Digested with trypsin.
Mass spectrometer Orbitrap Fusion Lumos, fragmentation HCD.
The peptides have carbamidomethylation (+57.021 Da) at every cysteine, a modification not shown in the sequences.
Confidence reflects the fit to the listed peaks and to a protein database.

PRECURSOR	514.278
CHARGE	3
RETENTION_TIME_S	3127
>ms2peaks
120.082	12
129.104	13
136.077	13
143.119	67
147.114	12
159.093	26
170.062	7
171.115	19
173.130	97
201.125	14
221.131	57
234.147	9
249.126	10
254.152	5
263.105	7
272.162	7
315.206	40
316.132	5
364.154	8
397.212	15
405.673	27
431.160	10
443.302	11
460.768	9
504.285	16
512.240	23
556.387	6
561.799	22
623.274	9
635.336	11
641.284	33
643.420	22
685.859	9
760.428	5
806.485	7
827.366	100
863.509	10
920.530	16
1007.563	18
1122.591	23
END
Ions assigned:
y1 +K: 147.114
y3 +PA: 315.206
y4 +K: 443.302
y5 +L: 556.387
y6 +S: 643.420
y7 +Y: 806.485
y8 +G: 863.509
y9 +G: 920.530
y9^2: 460.768
y10 +S: 1007.563
y10^2: 504.285
y11 +D: 1122.591
y11^2: 561.799
y12^2 +F: 635.336
y13^2 +T: 685.859
b2 +GI: 171.115
b3 +T: 272.162
y1-18: 129.104
y2-17: 201.125
b3-18: 254.152
a2: 143.119
int TF-28: 221.131
int TF: 249.126
int FD: 263.105
int TFD: 364.154
Imm-F: 120.082
Imm-Y: 136.077
Likeliest peptide: GITFDSGGYSLKPAK
Match probability: 99%
Monoisotopic mass: 1539.7933 Da
Cleavages seen: 12 of 14
Observed mass: 1539.812 Da
Residues whose order the peaks leave open: G1-I2, P13-A14